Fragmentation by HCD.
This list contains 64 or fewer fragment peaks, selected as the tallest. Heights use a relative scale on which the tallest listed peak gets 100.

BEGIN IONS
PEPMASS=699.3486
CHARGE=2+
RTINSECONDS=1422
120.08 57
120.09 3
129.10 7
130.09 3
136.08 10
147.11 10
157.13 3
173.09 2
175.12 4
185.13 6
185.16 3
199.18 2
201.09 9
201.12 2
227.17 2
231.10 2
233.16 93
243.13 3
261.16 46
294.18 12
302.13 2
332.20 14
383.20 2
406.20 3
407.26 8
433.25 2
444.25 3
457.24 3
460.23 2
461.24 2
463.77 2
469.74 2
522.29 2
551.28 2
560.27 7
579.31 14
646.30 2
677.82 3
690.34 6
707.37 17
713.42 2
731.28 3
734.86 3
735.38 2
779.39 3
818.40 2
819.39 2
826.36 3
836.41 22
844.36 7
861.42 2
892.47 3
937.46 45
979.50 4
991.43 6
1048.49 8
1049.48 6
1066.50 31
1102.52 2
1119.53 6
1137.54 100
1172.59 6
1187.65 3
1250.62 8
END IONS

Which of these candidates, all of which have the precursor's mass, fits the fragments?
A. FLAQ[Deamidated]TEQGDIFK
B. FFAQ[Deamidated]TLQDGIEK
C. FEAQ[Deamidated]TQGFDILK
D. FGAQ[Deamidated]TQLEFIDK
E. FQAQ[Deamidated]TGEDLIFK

FLAQ[Deamidated]TEQGDIFK, candidate A.

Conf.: 99%
Marked peaks: 120.08 = F immonium; 129.10 = y1-H2O; 130.09 = y1-NH3; 147.11 = y1; 157.13 = LA-CO internal; 173.09 = AQ[Deamidated]-CO internal; 185.13 = LA internal; 201.09 = AQ[Deamidated] internal; 231.10 = Q[Deamidated]T internal; 233.16 = a2; 261.16 = b2; 294.18 = y2; 302.13 = AQ[Deamidated]T internal; 332.20 = b3; 407.26 = y3; 433.25 = a4; 460.23 = y8-H2O^2; 461.24 = b4; 522.29 = y4; 560.27 = y10-H2O^2; 579.31 = y5; 690.34 = precursor-H2O^2; 707.37 = y6; 818.40 = y7-H2O; 819.39 = b7; 836.41 = y7; 937.46 = y8; 991.43 = b9; 1048.49 = y9-H2O; 1049.48 = y9-NH3; 1066.50 = y9; 1119.53 = y10-H2O; 1137.54 = y10; 1250.62 = y11